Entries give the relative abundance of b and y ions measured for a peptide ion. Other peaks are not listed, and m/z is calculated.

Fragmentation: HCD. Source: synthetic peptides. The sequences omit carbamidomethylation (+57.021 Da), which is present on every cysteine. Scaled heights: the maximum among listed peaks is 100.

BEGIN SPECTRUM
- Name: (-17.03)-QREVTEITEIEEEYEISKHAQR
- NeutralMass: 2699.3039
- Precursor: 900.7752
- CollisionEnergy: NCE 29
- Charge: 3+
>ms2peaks
[1974.918:4] <b16>
[1861.834:13] <b15>
[1631.802:4] <y13>
[1569.728:28] <b13>
[1518.718:19] <y12>
[1440.685:17] <b12>
[1389.676:24] <y11>
[1311.643:31] <b11>
[1263.603:11] <b21++>
[1260.633:32] <y10>
[1217.093:5] <y20++>
[1199.574:7] <b20++>
[1182.600:40] <b10>
[1131.591:57] <y9>
[1103.037:5] <y18++>
[1069.516:100] <b9>
[1052.513:6] <y17++>
[987.992:4] <y16++>
[968.527:61] <y8>
[940.473:23] <b8>
[931.450:12] <y15++>
[816.405:23] <y13++>
[785.368:3] <b13++>
[759.863:16] <y12++>
[726.401:92] <y6>
[720.846:5] <b12++>
[695.341:19] <y11++>
[656.325:15] <b11++>
[639.369:35] <y5>
[630.820:24] <y10++>
[597.299:13] <b5>
[591.804:19] <b10++>
[566.299:31] <y9++>
[535.262:11] <b9++>
[511.274:89] <y4>
[496.251:10] <b4>
[484.767:14] <y8++>
[470.740:15] <b8++>
[420.246:20] <y7++>
[397.183:4] <b3>
[374.215:44] <y3>
[363.704:22] <y6++>
[320.188:6] <y5++>
[303.178:17] <y2>
[268.140:9] <b2>
[256.140:13] <y4++>
[175.119:28] <y1>
END SPECTRUM

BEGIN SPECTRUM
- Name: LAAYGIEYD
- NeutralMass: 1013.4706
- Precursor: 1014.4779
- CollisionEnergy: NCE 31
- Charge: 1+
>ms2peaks
[759.320:13] <y6>
[718.377:18] <b7>
[589.334:27] <b6>
[539.235:4] <y4>
[476.250:100] <b5>
[426.151:15] <y3>
[419.229:12] <b4>
[297.108:56] <y2>
[256.166:91] <b3>
[185.128:56] <b2>
[134.045:25] <y1>
END SPECTRUM

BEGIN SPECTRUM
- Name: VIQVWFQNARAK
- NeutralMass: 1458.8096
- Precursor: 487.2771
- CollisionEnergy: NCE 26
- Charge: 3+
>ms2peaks
[1119.606:3] <y9>
[1020.537:18] <y8>
[834.458:16] <y7>
[687.390:11] <y6>
[680.878:25] <y11++>
[624.336:100] <y10++>
[560.307:35] <y9++>
[559.331:9] <y5>
[510.772:28] <y8++>
[445.288:3] <y4>
[440.287:1] <b4>
[417.733:8] <y7++>
[374.251:2] <y3>
[344.198:2] <y6++>
[341.218:10] <b3>
[218.150:1] <y2>
[213.160:18] <b2>
[147.113:2] <y1>
END SPECTRUM

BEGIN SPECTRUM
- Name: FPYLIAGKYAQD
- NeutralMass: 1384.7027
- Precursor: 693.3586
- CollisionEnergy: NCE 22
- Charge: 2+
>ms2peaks
[1238.642:2] <y11>
[1141.589:23] <y10>
[1124.614:19] <b10>
[1053.577:7] <b9>
[978.525:25] <y9>
[890.513:6] <b8>
[865.441:66] <y8>
[762.419:5] <b7>
[752.357:100] <y7>
[705.397:45] <b6>
[681.320:74] <y6>
[634.360:64] <b5>
[626.840:64] <b11++>
[624.299:7] <y5>
[619.824:52] <y11++>
[571.298:14] <y10++>
[562.811:3] <b10++>
[521.276:51] <b4>
[496.204:7] <y4>
[433.224:2] <y8++>
[408.192:33] <b3>
[333.140:7] <y3>
[262.103:24] <y2>
[245.128:23] <b2>
[134.045:2] <y1>
END SPECTRUM

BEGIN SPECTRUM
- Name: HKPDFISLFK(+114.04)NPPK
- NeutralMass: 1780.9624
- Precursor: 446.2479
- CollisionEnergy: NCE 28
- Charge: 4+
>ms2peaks
[1085.578:4] <b9>
[938.509:8] <b8>
[844.468:7] <y6>
[825.425:14] <b7>
[738.393:8] <b6>
[721.383:3] <b11++>
[697.399:13] <y5>
[664.362:10] <b10++>
[625.309:9] <b5>
[543.293:5] <b9++>
[522.795:3] <y8++>
[481.258:4] <b11+++>
[478.241:8] <b4>
[469.758:13] <b8++>
[455.261:32] <y4>
[443.243:7] <b10+++>
[422.737:6] <y6++>
[413.216:12] <b7++>
[369.700:10] <b6++>
[349.203:2] <y5++>
[341.218:100] <y3>
[313.158:7] <b5++>
[266.161:9] <b2>
[244.166:37] <y2>
[239.624:4] <b4++>
[228.134:2] <y4++>
[147.113:14] <y1>
END SPECTRUM

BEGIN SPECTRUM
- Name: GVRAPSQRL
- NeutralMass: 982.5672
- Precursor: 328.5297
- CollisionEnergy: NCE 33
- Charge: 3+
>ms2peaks
[671.383:4] <y6>
[600.346:13] <y5>
[568.320:2] <b6>
[503.294:58] <y4>
[463.780:4] <y8++>
[416.262:35] <y3>
[414.246:25] <y7++>
[384.235:54] <b4>
[348.693:17] <b7++>
[313.198:100] <b3>
[300.677:3] <y5++>
[288.203:13] <y2>
[241.148:5] <b5++>
[192.621:3] <b4++>
[157.103:16] <b3++>
[132.102:3] <y1>
END SPECTRUM

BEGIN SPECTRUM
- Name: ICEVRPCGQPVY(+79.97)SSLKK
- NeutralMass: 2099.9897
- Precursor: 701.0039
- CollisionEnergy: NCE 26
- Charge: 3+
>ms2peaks
[1186.587:2] <y10>
[1100.498:45] <b9>
[1001.507:55] <y8>
[994.460:77] <y16++>
[972.439:4] <b8>
[914.445:100] <y15++>
[904.454:6] <y7>
[849.923:30] <y14++>
[805.386:14] <y6>
[800.389:17] <y13++>
[770.328:1] <b12++>
[722.339:14] <y12++>
[658.334:11] <b5>
[648.813:4] <b11++>
[599.279:6] <b10++>
[562.356:3] <y5>
[550.752:45] <b9++>
[502.233:3] <b4>
[501.257:95] <y8++>
[486.723:1] <b8++>
[403.165:7] <b3>
[275.208:2] <y2>
[274.122:36] <b2>
[147.113:4] <y1>
END SPECTRUM

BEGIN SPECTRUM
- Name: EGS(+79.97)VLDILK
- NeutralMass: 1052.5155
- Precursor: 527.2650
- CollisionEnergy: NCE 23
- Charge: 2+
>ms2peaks
[924.480:3] <y8>
[867.459:4] <y7>
[700.460:9] <y6>
[681.249:2] <b6>
[601.392:100] <y5>
[488.308:68] <y4>
[373.281:18] <y3>
[354.070:3] <b3>
[260.197:31] <y2>
[187.071:3] <b2>
[147.113:33] <y1>
END SPECTRUM

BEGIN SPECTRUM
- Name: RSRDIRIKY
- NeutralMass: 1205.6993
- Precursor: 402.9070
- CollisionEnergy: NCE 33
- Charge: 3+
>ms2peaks
[807.472:15] <y6>
[692.445:46] <y5>
[525.806:8] <y8++>
[515.268:8] <b4>
[513.320:15] <b8++>
[449.272:38] <b7++>
[392.730:15] <b6++>
[346.726:77] <y5++>
[310.176:23] <y2>
[258.138:100] <b4++>
[200.624:23] <b3++>
[182.081:92] <y1>
END SPECTRUM

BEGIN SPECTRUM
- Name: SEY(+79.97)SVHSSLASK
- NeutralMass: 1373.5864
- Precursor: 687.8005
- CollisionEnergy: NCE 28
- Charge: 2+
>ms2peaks
[1158.519:18] <y10>
[1141.456:36] <b10>
[915.489:13] <y9>
[729.389:100] <y7>
[592.330:61] <y6>
[579.763:77] <y10++>
[547.144:18] <b4>
[505.298:18] <y5>
[460.112:20] <b3>
[305.182:17] <y3>
[234.145:46] <y2>
[217.082:16] <b2>
[147.113:24] <y1>
END SPECTRUM

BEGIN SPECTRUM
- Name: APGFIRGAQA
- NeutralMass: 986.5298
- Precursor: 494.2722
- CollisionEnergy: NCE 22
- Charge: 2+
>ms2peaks
[916.500:3] <y9>
[819.447:37] <y8>
[770.431:10] <b8>
[762.426:4] <y7>
[699.394:2] <b7>
[642.372:3] <b6>
[615.357:16] <y6>
[502.273:6] <y5>
[486.271:10] <b5>
[458.754:100] <y9++>
[449.748:40] <b9++>
[410.227:2] <y8++>
[373.187:6] <b4>
[226.119:3] <b3>
[218.114:4] <y2>
[169.097:13] <b2>
END SPECTRUM

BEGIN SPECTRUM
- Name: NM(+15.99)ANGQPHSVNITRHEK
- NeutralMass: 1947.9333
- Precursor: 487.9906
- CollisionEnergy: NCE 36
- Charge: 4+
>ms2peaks
[1317.702:3] <y11>
[1220.649:5] <y10>
[1083.591:34] <y9>
[996.559:13] <y8>
[897.490:24] <y7>
[808.916:3] <y14++>
[783.447:10] <y6>
[751.895:9] <y13++>
[670.363:21] <y5>
[659.355:100] <y11++>
[610.828:36] <y10++>
[542.299:30] <y9++>
[539.613:7] <y14+++>
[498.783:2] <y8++>
[449.249:9] <y7++>
[447.166:1] <b4>
[439.906:20] <y11+++>
[413.214:8] <y3>
[407.555:8] <y10+++>
[333.123:2] <b3>
[276.155:6] <y2>
[262.086:22] <b2>
[147.113:14] <y1>
END SPECTRUM

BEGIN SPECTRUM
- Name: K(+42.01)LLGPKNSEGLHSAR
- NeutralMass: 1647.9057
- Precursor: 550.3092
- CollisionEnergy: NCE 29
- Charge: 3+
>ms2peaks
[1179.673:4] <b11>
[1066.589:7] <b10>
[1009.568:4] <b9>
[970.470:10] <y9>
[856.427:8] <y8>
[769.395:9] <y7>
[739.907:20] <y14++>
[683.365:100] <y13++>
[658.870:4] <b12++>
[640.353:20] <y6>
[626.823:61] <y12++>
[598.313:26] <y11++>
[583.331:4] <y5>
[549.786:11] <y10++>
[533.798:3] <b10++>
[485.739:3] <y9++>
[470.247:24] <y4>
[454.302:2] <b4>
[440.766:2] <b8++>
[428.717:1] <y8++>
[397.281:10] <b3>
[333.188:14] <y3>
[320.680:14] <y6++>
[292.169:3] <y5++>
[284.197:25] <b2>
[246.156:2] <y2>
[235.627:17] <y4++>
[175.119:3] <y1>
END SPECTRUM

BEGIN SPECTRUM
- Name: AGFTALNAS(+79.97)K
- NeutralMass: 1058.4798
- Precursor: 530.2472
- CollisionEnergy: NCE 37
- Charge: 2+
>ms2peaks
[784.360:71] <y7>
[683.312:67] <y6>
[612.275:58] <y5>
[499.191:39] <y4>
[448.219:17] <b5>
[377.182:42] <b4>
[314.111:36] <y2>
[276.134:69] <b3>
[147.113:100] <y1>
[129.066:88] <b2>
END SPECTRUM